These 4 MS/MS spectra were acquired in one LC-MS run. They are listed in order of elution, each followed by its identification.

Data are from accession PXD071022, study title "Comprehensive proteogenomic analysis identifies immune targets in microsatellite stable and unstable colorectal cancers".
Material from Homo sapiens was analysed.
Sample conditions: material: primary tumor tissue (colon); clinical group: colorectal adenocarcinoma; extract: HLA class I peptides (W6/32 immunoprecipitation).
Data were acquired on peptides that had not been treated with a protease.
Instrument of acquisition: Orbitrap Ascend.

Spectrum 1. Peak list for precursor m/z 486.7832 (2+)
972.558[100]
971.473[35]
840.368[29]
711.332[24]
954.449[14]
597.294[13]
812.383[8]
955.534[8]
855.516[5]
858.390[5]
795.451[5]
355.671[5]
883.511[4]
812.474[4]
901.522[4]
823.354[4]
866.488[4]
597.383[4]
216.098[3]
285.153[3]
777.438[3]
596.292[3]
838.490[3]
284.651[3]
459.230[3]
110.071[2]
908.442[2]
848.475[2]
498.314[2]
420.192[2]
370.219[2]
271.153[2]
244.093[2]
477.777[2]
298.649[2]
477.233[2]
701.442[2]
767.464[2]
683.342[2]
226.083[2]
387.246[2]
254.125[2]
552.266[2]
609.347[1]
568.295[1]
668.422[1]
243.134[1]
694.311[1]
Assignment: NRVKVSQAA, 0.90
Modified residues: none | Calculated monoisotopic mass: 971.5512 Da | Share of listed intensity explained: 41% | Source protein: Guanine nucleotide-binding protein G(I)/G(S)/G(O) subunit gamma-5 (GNG5, P63218) | Residues: 24-32 | Taxon: Homo sapiens
Fragment annotation: 254.13: b2-NH3+, 271.15: b2+, 370.22: b3+, 477.78: precursor-H2O++, 498.31: b4+, 597.38: b5+, 795.45: b7-NH3+, 812.47: b7+, 855.52: a8+, 866.49: b8-NH3+, 883.51: b8+, 972.56: precursor+

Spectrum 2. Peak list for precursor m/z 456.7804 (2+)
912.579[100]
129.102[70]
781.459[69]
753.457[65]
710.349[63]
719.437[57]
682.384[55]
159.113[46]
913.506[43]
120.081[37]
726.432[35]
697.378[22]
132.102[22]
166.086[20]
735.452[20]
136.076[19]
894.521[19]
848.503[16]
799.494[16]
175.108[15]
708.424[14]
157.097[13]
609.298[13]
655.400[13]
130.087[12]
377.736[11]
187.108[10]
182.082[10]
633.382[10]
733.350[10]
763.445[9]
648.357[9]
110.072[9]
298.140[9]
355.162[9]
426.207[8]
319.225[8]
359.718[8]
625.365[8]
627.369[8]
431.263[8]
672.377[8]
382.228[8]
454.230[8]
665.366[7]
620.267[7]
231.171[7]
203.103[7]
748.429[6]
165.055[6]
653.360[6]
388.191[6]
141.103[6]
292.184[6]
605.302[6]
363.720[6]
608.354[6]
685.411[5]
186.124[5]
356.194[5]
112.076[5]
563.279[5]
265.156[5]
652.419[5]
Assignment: KKAPAEGVL, 0.90
Modified residues: none | Calculated monoisotopic mass: 911.5440 Da | Share of listed intensity explained: 16% | Source protein: Epidermal growth factor receptor kinase substrate 8-like protein 2 (EPS8L2, Q9H6S3) | Residues: 294-302 | Taxon: Homo sapiens
Fragment annotation: 132.10: y1+, 231.17: y2+, 382.23: b8-H2O++, 625.37: b6+, 665.37: b7-NH3+, 682.38: b7+, 763.45: b8-H2O+, 781.46: b8+

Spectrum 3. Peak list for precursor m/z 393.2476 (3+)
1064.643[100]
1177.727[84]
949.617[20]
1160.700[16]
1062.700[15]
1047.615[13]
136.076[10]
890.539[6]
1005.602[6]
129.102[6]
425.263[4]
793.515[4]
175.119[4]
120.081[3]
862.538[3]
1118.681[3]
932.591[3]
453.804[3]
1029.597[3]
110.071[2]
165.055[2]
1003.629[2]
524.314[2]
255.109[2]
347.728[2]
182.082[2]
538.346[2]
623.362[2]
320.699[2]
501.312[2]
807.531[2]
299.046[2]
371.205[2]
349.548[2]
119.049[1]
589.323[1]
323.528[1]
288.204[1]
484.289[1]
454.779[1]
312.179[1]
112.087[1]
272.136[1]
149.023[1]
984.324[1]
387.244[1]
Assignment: DRVLRIHRI, 0.90
Modified residues: none | Calculated monoisotopic mass: 1176.7204 Da | Share of listed intensity explained: 39% | Source protein: WD repeat-containing protein 74 (WDR74, Q6RFH5) | Residues: 290-298 | Taxon: Homo sapiens
Fragment annotation: 110.07: immonium H, 112.09: immonium R-NH3, 255.11: b2-NH3+, 272.14: b2+, 288.20: y2+, 320.70: b5++, 347.73: y5++, 371.21: b3+, 387.24: precursor-H2O+++, 425.26: y3+, 453.80: y7++, 484.29: b4+, 538.35: y4+, 623.36: b5-NH3+, 807.53: y6+, 862.54: a7+, 890.54: b7+, 1062.70: y8+, 1177.73: precursor+

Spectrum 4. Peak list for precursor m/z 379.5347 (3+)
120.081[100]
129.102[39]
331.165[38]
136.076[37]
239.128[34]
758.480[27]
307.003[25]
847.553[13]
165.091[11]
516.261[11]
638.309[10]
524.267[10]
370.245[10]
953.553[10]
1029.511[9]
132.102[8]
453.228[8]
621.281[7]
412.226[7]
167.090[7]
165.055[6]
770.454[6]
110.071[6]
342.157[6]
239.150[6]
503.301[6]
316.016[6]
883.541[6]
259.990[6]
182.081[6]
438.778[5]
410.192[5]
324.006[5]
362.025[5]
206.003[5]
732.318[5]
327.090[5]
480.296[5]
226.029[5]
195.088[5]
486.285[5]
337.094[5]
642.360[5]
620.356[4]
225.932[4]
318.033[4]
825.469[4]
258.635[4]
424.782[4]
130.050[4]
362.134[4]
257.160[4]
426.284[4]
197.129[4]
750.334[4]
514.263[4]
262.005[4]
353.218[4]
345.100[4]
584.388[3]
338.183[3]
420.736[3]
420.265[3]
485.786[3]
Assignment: KQIENARMF, 0.99
Modified residues: none | Calculated monoisotopic mass: 1135.5808 Da | Share of listed intensity explained: 27% | Source protein: C-1-tetrahydrofolate synthase, cytoplasmic (MTHFD1, P11586) | Residues: 740-748 | Taxon: Homo sapiens
Fragment annotation: 120.08: b2-H2O++, 239.15: b2-H2O+, 257.16: b2+, 353.22: b3-NH3+, 370.25: b3+, 412.23: b7-NH3++, 420.74: b7++, 453.23: y3+, 524.27: y4+, 621.28: y5-NH3+, 638.31: y5+